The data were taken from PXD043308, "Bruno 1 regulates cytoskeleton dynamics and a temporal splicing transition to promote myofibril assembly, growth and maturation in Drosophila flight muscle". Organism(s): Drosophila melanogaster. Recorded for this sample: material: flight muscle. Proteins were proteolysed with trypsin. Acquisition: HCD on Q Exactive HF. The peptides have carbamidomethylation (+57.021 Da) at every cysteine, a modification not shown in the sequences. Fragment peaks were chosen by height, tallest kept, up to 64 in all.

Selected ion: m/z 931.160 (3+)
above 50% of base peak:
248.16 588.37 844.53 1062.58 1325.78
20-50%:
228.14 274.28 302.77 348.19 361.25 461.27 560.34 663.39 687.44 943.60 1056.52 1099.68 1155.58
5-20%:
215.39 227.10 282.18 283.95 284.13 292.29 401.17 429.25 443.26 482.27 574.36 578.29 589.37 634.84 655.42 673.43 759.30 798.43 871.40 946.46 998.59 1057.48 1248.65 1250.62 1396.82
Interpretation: LVSFLLLDPTSDGGQWDM[Oxidation]LVNLITK
Match confidence: 0.90
Modifications: oxidation on M18 | Intensity explained: 37% | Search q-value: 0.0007 | Precursor neutral mass: 2790.458 Da
Marked peaks:
248.16  y2
282.18  b3-H2O
348.19  int. SFL
361.25  y3
401.17  int. DPTS
429.25  b4-H2O
461.27  int. SFLL
560.34  b5
588.37  y5
655.42  b6-H2O
673.43  b6
687.44  y6
998.59  b9
1062.58  y9